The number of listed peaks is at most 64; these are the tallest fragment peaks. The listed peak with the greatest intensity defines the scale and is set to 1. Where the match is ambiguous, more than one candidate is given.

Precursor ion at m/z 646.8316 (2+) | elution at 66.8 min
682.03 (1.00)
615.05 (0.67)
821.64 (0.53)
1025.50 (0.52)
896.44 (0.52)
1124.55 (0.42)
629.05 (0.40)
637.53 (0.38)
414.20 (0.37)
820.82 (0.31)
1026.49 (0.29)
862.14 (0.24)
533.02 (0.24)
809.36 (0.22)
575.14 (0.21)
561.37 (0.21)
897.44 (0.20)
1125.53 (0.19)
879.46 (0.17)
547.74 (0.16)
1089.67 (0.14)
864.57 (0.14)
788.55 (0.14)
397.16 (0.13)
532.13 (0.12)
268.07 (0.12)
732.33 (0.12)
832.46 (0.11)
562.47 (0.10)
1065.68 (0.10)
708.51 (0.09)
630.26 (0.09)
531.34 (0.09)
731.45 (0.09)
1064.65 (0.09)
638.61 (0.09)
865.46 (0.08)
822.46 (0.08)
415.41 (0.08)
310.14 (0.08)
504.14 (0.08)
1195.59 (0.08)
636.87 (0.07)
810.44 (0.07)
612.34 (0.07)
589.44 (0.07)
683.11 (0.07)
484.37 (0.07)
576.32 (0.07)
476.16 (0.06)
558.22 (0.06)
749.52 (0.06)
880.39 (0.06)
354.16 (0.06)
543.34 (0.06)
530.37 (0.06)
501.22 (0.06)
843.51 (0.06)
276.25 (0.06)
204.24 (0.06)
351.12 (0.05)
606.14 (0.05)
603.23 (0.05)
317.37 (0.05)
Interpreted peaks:
204.24 → y(2)
268.07 → b(3)
317.37 → y(3)
397.16 → b(4)
414.20 → y(4)
484.37 → b(5)
543.34 → y(5)-H2O
561.37 → y(5)
562.47 → y(5) isotope
637.53 → precursor-H2O²⁺
708.51 → y(6)
732.33 → b(7)
809.36 → y(7)
810.44 → y(7) isotope
879.46 → b(8) or y(8)-NH3
896.44 → y(8)
897.44 → y(8) isotope
1025.50 → y(9)
1026.49 → y(9) isotope
1124.55 → y(10)
1125.53 → y(10) isotope
1195.59 → y(11)
Proposed sequence: PAVESTM[+15.9949]FPLGK - very strong, 99%
Modified residues: oxidation on M7
Precursor mass error: +0.3 ppm
Share of listed intensity explained: 41%
Bond coverage: 10 of 11
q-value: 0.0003
Precursor neutral mass: 1291.649 Da
Order not fixed by the main ion series: G11-K12

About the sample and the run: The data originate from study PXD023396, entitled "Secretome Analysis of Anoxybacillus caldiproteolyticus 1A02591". The origin of the sample is Thermaerobacillus caldiproteolyticus. Recorded for this sample: strain: 1A02591; material: culture supernatant (secretome); medium: casein medium (0.3% casein, 0.2% yeast extract, artificial seawater, pH 7.5); time: 12 h growth at 55°C; extract: TCA/acetone precipitated proteins, trypsin digest; genome: JAEILW000000000. Protease for the digest: trypsin. Fragmentation was carried out by CID, with LTQ Orbitrap Elite as the instrument. Low-resolution MS/MS; allow 0.5 m/z on fragment masses.